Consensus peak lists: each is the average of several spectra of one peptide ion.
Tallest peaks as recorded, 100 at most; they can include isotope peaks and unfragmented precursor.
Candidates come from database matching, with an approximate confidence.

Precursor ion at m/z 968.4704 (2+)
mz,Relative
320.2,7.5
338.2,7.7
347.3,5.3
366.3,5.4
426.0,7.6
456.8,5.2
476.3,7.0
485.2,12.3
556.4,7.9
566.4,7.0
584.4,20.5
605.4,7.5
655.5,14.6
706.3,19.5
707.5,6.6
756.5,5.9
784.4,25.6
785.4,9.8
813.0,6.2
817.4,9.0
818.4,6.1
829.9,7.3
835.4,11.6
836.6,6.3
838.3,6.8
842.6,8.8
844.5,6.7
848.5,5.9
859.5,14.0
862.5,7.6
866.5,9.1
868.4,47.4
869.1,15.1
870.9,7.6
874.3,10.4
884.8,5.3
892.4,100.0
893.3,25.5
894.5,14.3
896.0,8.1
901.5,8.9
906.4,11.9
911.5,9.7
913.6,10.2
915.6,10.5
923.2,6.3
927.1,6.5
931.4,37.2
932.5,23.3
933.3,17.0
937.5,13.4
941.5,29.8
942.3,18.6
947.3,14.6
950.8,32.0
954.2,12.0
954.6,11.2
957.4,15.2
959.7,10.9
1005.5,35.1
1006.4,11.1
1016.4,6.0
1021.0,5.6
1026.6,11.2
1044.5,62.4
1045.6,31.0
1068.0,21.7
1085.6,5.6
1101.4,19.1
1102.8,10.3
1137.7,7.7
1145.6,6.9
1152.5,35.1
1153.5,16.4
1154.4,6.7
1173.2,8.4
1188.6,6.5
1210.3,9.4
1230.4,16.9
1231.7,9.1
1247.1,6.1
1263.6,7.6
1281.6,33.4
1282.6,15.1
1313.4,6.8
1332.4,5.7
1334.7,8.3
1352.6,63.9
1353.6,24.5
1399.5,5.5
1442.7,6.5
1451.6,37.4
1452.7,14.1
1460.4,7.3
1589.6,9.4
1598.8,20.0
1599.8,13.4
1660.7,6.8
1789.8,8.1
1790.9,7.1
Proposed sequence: SLHFVAEFLGETEEAEK
Assignment confidence: almost certain
PTMs: none; Formula: C87H130N20O30; Theoretical neutral mass: 1934.9262 Da; Protein match: Probable mannosyl-oligosaccharide glucosidase (SPAC6G10.09, O14255); Position in protein: 607-623; Organism: Schizosaccharomyces pombe; Residues the ladder does not order: S1-L2
Identified fragments: {"320.2": "b3-H2O", "338.2": "b3", "347.3": "y3", "476.3": "y4", "485.2": "b4", "556.4": "a5", "566.4": "b5-H2O", "584.4": "b5", "605.4": "y5", "706.3": "y6", "756.5": "a7", "784.4": "b7", "785.4": "b7 isotope", "817.4": "y7-H2O", "835.4": "y7", "836.6": "y7 isotope", "859.5": "y15-H2O++", "868.4": "y15++", "892.4": "y8", "893.3": "y8 isotope", "931.4": "b8", "932.5": "b8 isotope", "959.7": "parent-H2O++", "1005.5": "y9", "1006.4": "y9 isotope", "1026.6": "b9-H2O", "1044.5": "b9", "1045.6": "b9 isotope", "1152.5": "y10", "1153.5": "y10 isotope", "1263.6": "y11-H2O", "1281.6": "y11", "1282.6": "y11 isotope", "1352.6": "y12", "1353.6": "y12 isotope", "1442.7": "b13-H2O", "1451.6": "y13", "1452.7": "y13 isotope", "1589.6": "b14", "1598.8": "y14", "1599.8": "y14 isotope", "1660.7": "b15", "1789.8": "b16", "1790.9": "b16 isotope"}

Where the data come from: The sample under study is from Schizosaccharomyces pombe. Spectra were acquired by CID fragmentation. Low-resolution MS/MS; allow 0.5 m/z on fragment masses.